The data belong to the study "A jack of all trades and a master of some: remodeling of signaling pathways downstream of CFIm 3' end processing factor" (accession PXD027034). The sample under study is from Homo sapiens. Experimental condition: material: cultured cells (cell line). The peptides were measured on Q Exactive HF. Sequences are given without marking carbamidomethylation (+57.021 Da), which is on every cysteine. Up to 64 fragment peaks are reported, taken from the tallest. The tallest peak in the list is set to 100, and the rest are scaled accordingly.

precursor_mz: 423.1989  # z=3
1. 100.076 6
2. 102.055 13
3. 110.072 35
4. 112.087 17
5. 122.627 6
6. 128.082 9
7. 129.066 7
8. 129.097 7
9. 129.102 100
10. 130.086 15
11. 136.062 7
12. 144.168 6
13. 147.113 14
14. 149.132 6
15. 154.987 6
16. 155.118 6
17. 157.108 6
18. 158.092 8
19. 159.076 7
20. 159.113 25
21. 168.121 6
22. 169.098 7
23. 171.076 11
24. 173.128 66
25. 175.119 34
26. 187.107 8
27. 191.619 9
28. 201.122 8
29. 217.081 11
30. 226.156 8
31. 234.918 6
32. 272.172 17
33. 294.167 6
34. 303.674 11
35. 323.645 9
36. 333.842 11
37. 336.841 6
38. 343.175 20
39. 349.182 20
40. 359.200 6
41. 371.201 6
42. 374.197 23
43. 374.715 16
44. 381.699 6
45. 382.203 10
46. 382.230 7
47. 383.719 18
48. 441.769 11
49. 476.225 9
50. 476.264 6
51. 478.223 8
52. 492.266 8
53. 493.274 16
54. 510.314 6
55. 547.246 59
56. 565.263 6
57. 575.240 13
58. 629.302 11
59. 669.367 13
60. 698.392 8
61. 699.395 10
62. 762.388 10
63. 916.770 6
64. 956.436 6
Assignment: no reliable match
Observed mass: 1266.575 Da